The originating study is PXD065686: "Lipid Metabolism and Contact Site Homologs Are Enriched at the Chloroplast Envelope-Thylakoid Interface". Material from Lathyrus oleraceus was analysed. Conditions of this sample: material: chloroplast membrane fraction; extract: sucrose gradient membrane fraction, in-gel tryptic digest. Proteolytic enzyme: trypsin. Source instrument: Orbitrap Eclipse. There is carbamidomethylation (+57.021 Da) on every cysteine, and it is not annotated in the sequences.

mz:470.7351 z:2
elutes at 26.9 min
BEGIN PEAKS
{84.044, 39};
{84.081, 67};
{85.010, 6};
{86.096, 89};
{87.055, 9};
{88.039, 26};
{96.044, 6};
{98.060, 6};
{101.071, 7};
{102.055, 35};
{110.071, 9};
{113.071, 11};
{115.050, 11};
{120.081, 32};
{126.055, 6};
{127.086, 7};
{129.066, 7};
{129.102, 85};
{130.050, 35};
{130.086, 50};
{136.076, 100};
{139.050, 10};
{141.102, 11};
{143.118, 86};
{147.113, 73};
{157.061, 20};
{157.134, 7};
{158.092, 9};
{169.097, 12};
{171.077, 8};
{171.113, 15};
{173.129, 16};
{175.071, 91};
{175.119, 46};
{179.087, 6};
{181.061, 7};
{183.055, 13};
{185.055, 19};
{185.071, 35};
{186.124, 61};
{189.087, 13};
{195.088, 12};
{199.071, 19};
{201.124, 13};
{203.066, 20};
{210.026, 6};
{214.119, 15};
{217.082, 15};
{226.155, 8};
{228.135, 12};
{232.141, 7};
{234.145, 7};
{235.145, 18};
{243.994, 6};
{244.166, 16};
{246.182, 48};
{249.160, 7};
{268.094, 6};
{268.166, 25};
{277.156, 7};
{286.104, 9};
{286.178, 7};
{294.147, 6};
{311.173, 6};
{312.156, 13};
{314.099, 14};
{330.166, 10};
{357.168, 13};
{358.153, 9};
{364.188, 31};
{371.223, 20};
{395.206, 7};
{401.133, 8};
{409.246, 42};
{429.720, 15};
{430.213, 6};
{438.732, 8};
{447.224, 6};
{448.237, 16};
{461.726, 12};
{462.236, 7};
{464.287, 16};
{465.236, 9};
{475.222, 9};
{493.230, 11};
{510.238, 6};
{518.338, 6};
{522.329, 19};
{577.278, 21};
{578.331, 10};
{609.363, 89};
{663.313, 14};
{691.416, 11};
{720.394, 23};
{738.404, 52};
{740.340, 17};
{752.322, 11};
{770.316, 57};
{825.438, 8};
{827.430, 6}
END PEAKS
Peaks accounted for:
147.113	y1 +K
246.182	y2 +V
409.246	y3 +Y
522.329	y4 +L
609.363	y5 +S
738.404	y6 +E
825.438	y7 +S
203.066	b2 +DS
129.102	y1-H2O
130.086	y1-NH3
720.394	y6-H2O
185.055	b2-H2O
314.099	b3-H2O
401.133	b4-H2O
88.039	a1
175.071	a2
461.726	precursor-H2O^2
312.156	int ESL-H2O
330.166	int ESL
364.188	int SLY
493.230	int ESLY
84.044	immonium E-H2O
84.081	immonium K-NH3
86.096	immonium L/I
102.055	immonium E
136.076	immonium Y
Top hit: DSESLYVK [99%]
Theoretical neutral mass: 939.4549 Da
Error: +0.8 ppm
Backbone bonds with an ion: 7 of 7
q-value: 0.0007
Protein's organism: Pisum sativum
Precursor neutral mass: 939.456 Da